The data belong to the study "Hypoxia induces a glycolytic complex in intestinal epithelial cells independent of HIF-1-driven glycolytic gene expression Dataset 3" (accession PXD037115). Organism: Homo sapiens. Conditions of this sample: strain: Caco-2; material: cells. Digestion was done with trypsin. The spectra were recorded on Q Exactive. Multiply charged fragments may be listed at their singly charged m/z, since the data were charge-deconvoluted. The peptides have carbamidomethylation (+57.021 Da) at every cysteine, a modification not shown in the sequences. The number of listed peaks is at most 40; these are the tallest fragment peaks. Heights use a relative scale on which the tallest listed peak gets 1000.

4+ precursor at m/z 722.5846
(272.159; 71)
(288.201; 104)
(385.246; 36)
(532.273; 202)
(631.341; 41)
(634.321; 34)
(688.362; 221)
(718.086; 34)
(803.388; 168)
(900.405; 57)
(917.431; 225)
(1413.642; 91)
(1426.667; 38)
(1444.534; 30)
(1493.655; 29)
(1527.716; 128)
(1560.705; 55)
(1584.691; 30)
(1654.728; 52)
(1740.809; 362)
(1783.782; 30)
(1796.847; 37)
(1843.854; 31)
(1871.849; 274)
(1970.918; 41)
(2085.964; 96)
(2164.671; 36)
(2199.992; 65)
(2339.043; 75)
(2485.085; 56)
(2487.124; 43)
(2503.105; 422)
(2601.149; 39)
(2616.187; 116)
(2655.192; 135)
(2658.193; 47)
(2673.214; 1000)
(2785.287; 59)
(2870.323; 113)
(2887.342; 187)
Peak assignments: y2 288.20, y4 532.27, y5 631.34, y6 688.36, y7 803.39, y8 917.43, y15 1654.73, y16 1783.78, y22 2503.11, y23 2616.19, y24 2673.21, b3 272.16, b4 385.25, b16 1740.81, b17 1871.85, b18 1970.92, b20 2199.99, y8-NH3 900.41, y24-H2O 2655.19, b22-NH3 2339.04, a17 1843.85, p-H2O 4+ 718.09, p 2887.34
Assignment: TLGLYGKDQQEAALVDMVNDGVEDLR and a calcium ion in place of two protons (+37.947 Da), position not fixed by the fragments (90%)
Precursor neutral mass: 2886.309 Da